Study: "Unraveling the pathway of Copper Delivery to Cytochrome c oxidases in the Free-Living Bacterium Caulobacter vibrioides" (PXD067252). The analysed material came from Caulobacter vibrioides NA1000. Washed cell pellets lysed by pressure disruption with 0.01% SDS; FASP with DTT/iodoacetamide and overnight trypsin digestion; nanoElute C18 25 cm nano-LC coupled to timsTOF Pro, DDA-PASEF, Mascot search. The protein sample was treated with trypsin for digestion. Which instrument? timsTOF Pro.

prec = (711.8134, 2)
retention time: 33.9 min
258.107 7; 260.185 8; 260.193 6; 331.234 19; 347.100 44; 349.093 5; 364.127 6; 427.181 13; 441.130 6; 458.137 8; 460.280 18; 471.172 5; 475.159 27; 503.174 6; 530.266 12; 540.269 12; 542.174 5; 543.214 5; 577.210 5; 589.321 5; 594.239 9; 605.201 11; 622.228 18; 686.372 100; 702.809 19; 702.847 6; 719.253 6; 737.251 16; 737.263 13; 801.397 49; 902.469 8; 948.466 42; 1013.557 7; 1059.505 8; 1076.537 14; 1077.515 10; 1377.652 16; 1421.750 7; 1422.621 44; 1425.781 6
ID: C[+57.0215]GEQFDPEEALK - 0.99
PTMs: carbamidomethylation on C1
Chemical formula: C60H91N15O23S
Calculated mass: 1421.6133 Da
Precursor mass error: -0.7 ppm
Protein match: TIGR02300 family protein (CCNA_03705, A0A0H3CDT2)
Protein positions: 32-43
Species: Caulobacter vibrioides
Stretches of unproven order: C1-E3, L11-K12
Annotation:
258.107 7 "internal EQ"; 260.185 8 "?"; 260.193 6 "y2"; 331.234 19 "y3"; 347.100 44 "b3"; 349.093 5 "?"; 364.127 6 "?"; 427.181 13 "internal PEEA"; 441.130 6 "?"; 458.137 8 "b4-NH3"; 460.280 18 "y4"; 471.172 5 "internal DPEE"; 475.159 27 "b4"; 503.174 6 "?"; 530.266 12 "?"; 540.269 12 "internal PEEAL"; 542.174 5 "?"; 543.214 5 "?"; 577.210 5 "?"; 589.321 5 "y5"; 594.239 9 "?"; 605.201 11 "b5-NH3"; 622.228 18 "b5"; 686.372 100 "y6"; 702.809 19 "precursor-H2O++"; 702.847 6 "?"; 719.253 6 "b6-H2O"; 737.251 16 "b6"; 737.263 13 "?"; 801.397 49 "y7"; 902.469 8 "?"; 948.466 42 "y8"; 1013.557 7 "?"; 1059.505 8 "y9-NH3"; 1076.537 14 "y9"; 1077.515 10 "?"; 1377.652 16 "?"; 1421.750 7 "?"; 1422.621 44 "precursor"; 1425.781 6 "?"